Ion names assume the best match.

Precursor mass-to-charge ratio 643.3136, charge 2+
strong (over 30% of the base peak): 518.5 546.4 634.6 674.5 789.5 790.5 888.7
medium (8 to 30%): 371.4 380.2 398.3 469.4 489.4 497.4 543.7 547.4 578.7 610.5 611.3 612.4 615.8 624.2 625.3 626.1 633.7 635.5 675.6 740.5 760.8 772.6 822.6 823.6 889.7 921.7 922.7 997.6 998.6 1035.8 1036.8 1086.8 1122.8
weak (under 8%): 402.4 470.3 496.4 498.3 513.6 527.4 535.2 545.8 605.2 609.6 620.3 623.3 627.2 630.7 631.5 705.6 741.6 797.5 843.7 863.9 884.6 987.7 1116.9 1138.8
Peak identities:
m/z 380.2: b(3)-H2O
m/z 398.3: b(3)
m/z 402.4: y(3)
m/z 469.4: a(4)
m/z 489.4: y(4)
m/z 497.4: b(4)
m/z 498.3: b(4) 13C
m/z 518.5: y(9)++
m/z 546.4: y(5)
m/z 547.4: y(5) 13C
m/z 612.4: b(5)
m/z 634.6: precursor-H2O++
m/z 674.5: y(6)
m/z 675.6: y(6) 13C
m/z 740.5: b(6)
m/z 789.5: y(7)
m/z 790.5: y(7) 13C
m/z 797.5: b(7)
m/z 884.6: b(8)
m/z 888.7: y(8)
m/z 889.7: y(8) 13C
m/z 1035.8: y(9)
m/z 1036.8: y(9) 13C
m/z 1122.8: y(10)
Top candidate: YSFVDQGSNLR (0.99)
PTMs: none
Calculated monoisotopic mass: 1284.6099 Da
Precursor mass error: +2.2 ppm
Matched intensity: 59%
Backbone bonds with an ion: 8 of 10
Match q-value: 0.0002
Order not shown by the fragments: N9-R11

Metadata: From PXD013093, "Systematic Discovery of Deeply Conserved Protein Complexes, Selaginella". Organism: Selaginella moellendorffii. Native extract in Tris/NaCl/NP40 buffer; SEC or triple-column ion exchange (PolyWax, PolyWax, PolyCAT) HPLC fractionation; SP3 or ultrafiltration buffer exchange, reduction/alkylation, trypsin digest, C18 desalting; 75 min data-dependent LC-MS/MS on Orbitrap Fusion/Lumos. Sample conditions: run type: fraction series; material: green tissue; extract: native protein extract, size exclusion chromatography; fraction: SEC fraction 03. The peptides result from digestion with trypsin. The instrument was Orbitrap Fusion Lumos. Fragment tolerance: 0.5 m/z.